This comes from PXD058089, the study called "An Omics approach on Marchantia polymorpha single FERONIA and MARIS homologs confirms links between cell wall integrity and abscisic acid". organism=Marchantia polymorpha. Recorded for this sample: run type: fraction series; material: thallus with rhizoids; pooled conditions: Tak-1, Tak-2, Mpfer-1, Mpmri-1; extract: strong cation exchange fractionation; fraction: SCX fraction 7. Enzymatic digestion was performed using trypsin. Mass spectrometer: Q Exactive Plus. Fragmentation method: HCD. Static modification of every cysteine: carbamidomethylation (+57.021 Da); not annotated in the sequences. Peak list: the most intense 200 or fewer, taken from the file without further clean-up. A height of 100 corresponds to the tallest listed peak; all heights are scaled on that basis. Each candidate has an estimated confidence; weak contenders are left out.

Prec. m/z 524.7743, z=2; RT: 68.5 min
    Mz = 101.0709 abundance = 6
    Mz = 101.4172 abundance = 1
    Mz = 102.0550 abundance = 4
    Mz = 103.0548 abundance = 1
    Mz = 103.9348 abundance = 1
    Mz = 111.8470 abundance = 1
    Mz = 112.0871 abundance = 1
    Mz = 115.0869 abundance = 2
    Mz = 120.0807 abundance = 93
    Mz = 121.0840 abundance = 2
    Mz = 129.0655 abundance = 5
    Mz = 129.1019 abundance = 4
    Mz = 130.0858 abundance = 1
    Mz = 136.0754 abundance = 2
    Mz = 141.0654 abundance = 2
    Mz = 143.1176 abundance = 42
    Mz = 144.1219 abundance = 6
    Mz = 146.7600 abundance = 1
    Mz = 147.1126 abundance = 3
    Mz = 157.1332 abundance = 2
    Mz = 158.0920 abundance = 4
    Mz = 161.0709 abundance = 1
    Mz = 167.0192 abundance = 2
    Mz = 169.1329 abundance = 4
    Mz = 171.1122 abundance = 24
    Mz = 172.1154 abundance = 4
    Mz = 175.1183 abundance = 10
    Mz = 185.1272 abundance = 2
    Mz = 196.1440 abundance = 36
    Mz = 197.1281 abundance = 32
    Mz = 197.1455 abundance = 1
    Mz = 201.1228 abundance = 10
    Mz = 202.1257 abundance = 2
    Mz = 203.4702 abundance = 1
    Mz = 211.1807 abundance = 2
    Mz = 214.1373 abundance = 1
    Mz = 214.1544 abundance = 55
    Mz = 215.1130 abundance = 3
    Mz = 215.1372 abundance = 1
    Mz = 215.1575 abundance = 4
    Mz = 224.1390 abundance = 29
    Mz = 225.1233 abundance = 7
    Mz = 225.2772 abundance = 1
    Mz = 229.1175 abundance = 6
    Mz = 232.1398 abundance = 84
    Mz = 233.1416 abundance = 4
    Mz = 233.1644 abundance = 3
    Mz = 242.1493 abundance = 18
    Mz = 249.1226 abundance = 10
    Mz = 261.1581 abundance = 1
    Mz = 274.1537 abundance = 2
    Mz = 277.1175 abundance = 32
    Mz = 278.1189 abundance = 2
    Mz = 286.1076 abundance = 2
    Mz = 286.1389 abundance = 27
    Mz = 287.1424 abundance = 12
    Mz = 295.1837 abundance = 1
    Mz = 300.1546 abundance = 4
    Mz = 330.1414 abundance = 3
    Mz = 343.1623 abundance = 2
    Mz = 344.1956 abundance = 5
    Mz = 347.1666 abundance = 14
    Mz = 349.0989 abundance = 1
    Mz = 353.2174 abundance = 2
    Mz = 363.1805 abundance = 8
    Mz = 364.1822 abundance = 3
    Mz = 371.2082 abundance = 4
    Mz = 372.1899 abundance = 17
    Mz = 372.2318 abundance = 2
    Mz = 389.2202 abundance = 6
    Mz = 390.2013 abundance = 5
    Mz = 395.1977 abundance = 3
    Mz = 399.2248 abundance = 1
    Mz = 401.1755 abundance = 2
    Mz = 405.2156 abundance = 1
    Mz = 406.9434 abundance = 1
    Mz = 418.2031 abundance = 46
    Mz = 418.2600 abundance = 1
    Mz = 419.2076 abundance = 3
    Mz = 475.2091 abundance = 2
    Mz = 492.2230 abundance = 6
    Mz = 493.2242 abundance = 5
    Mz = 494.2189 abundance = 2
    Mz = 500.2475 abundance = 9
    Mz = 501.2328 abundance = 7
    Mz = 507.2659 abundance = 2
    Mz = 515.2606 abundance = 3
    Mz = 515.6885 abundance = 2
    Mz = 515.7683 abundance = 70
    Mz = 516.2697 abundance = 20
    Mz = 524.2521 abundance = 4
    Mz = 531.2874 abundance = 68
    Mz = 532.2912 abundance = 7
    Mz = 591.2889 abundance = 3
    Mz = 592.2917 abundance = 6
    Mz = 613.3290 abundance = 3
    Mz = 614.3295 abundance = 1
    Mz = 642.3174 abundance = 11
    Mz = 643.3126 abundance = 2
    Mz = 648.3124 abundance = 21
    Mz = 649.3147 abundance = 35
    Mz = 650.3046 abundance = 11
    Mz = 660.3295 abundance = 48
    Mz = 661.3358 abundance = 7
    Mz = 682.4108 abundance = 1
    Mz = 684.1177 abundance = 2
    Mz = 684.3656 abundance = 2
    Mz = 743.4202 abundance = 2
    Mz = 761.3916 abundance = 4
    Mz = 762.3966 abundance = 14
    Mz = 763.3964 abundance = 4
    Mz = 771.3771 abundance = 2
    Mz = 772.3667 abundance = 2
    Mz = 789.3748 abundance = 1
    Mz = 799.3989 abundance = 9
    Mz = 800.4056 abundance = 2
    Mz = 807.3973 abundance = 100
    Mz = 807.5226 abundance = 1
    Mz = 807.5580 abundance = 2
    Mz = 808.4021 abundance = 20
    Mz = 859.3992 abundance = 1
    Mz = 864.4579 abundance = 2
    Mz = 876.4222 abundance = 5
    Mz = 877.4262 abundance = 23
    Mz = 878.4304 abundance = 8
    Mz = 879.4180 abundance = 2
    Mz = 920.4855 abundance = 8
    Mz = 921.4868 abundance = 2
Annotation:
175.12 → y1 +R
232.14 → y2 +G
347.17 → y3 +D
418.20 → y4 +A
531.29 → y5 +L
660.33 → y6 +E
807.40 → y7 +F
920.49 → y8 +L
242.15 → b2 +QL
389.22 → b3 +F
158.09 → y1-NH3
215.11 → y2-NH3
330.14 → y3-NH3
401.18 → y4-NH3
642.32 → y6-H2O
395.20 → y7-H2O^2+
224.14 → b2-H2O
225.12 → b2-NH3
371.21 → b3-H2O
372.19 → b3-NH3
500.25 → b4-H2O
501.23 → b4-NH3
613.33 → b5-H2O
684.37 → b6-H2O
799.40 → b7-H2O
101.07 → a1
214.15 → a2
515.77 → parent-H2O^2+
157.13 → internal-LA-CO
185.13 → internal-LA
233.16 → internal-LF-CO
249.12 → internal-FE-CO
261.16 → internal-LF
277.12 → internal-FE
300.15 → internal-LAD
390.20 → internal-LFE
102.06 → imm(E)
112.09 → imm(R-NH3)
120.08 → imm(F)
121.08 → imm(F) isotope
215.16 → a2 isotope
233.14 → y2 isotope
278.12 → internal-FE isotope
419.21 → y4 isotope
516.27 → parent-H2O^2+ isotope
532.29 → y5 isotope
614.33 → b5-H2O isotope
661.34 → y6 isotope
800.41 → b7-H2O isotope
808.40 → y7 isotope
921.49 → y8 isotope
ID: QLFELADGR (0.99)
Mods: none
Intensity explained: 66%
Neutral mass: 1047.534 Da
Stretches of unproven order: none